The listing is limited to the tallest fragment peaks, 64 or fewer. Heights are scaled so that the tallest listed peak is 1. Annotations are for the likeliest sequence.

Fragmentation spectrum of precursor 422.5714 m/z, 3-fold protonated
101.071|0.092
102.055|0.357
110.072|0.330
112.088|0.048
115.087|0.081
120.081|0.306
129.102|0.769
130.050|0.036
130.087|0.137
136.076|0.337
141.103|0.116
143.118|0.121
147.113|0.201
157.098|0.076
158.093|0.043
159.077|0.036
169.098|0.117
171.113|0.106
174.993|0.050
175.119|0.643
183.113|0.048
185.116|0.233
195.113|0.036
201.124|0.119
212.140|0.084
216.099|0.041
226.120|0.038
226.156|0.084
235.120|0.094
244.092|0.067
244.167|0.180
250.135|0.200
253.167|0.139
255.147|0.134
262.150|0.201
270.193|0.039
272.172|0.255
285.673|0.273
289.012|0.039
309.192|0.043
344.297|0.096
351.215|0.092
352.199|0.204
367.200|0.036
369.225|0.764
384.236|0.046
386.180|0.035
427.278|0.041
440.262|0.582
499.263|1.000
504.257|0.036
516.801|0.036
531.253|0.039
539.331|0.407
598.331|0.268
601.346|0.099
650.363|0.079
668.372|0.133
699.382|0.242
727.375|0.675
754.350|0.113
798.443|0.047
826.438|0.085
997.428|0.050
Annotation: y1 +R (175.119), y2 +P (272.172), y3 +P (369.225), y3(2+) (185.116), y4 +A (440.262), y5 +V (539.331), y6 +E (668.372), b2 +LR (270.193), b3 +N (384.236), b4 +D (499.263), b4(2+) (250.135), b5 +V (598.331), b6 +E (727.375), b7 +V (826.438), y1-17 (158.093), y2-17 (255.147), y3-18 (351.215), y3-17 (352.199), y6-18 (650.363), b2-17 (253.167), a6 (699.382), a7 (798.443), internal AP-28 (141.103), internal VA-28 (143.118), internal AP (169.098), internal VA (171.113), internal PP (195.113), internal RND (386.180), E immonium (102.055), R-17 immonium (112.088)
Top candidate: LRNDVEVAPPR (0.99)
PTMs: none; Molecular formula: C54H92N18O17; Monoisotopic mass: 1264.6888 Da; Species: Drosophila melanogaster; Order not shown by the fragments: L1-R2

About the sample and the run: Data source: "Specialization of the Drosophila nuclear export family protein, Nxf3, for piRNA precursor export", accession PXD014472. The specimen is from Drosophila melanogaster. The protease here was trypsin. Fragmentation: HCD; instrument: Q Exactive HF.